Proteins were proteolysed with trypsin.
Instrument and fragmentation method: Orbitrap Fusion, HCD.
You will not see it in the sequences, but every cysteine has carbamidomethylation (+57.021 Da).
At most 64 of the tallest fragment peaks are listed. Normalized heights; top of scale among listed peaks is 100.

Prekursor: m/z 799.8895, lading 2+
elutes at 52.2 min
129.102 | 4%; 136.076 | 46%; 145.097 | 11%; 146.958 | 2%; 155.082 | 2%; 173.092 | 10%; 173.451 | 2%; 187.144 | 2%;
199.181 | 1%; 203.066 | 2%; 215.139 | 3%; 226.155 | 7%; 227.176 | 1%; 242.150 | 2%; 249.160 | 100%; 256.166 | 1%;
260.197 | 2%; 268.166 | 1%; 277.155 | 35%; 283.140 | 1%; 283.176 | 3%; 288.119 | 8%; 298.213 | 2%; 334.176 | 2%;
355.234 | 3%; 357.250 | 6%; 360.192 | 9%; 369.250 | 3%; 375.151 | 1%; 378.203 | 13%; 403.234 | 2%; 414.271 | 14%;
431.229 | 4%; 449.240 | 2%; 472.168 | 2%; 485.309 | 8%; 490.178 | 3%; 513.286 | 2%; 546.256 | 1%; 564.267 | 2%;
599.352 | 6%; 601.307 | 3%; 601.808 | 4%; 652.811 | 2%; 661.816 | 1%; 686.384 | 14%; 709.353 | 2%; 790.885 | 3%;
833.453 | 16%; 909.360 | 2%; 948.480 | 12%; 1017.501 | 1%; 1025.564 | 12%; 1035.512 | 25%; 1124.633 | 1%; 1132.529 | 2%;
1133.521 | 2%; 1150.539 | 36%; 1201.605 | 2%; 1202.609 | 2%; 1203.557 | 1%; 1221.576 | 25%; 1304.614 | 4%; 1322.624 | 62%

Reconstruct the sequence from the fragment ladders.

A neutral mass of 1597.764 Da follows from the precursor at m/z 799.8895 with charge 2+.

Reading from the C-terminal end, the y series starts at water plus a proton (19.018):
y2 260.197: +241.179 = a gap that could be K + L/I
y3 357.250: +97.053 = P
y4 414.271: +57.021 = G
y5 485.309: +71.038 = A
y6 599.352: +114.043 = N
y7 686.384: +87.032 = S
y8 833.453: +147.069 = F
y9 948.480: +115.027 = D
y10 1035.512: +87.032 = S
y11 1150.539: +115.027 = D
y12 1221.576: +71.037 = A
y13 1322.624: +101.048 = T
Delta (MH+ - last y): 276.15 = a gap that could be L/I + Y

The b-ion series, read from the N-terminus, with a start of 1.007 (one proton):
b2 277.155: +276.148 = a gap that could be L/I + Y
b3 378.203: +101.048 = T
b4 449.240: +71.037 = A
b5 564.267: +115.027 = D

These singly charged ions give only part of the sequence: <276.148>TADSDFSNAGP<241.179>.

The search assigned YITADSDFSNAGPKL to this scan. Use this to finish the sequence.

276.148 Da is YI, whose residues add up to 276.147.
241.179 Da is KL, whose residues add up to 241.179.
Its calculated mass is 1597.762 Da, and the precursor gives 1597.764.

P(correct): 0.99
Fragment matches: a2 249.16, y13 1322.62, imm Y 136.08, y11 1150.54, b2 277.16, y10 1035.51, y12 1221.58, y8 833.45, y7 686.38, y4 414.27, b3 378.20, y9 948.48, TA-28 internal 145.10, TA internal 173.09, b3-18 360.19, TAD internal 288.12, y5 485.31, PK internal 226.16, y6 599.35, y3 357.25, y13-18 1304.61, b4-18 431.23, IT internal 215.14, precursor-18(2+) 790.89, GPK internal 283.18, y11-17 1133.52, y11-18 1132.53, b5 564.27, DS internal 203.07, y2 260.20, b4 449.24, y14-18(2+) 709.35, GP internal 155.08, y13-18(2+) 652.81, IT-28 internal 187.14, TADS internal 375.15, b5-18 546.26, y13(2+) 661.82, y12-18 1203.56, y10-18 1017.50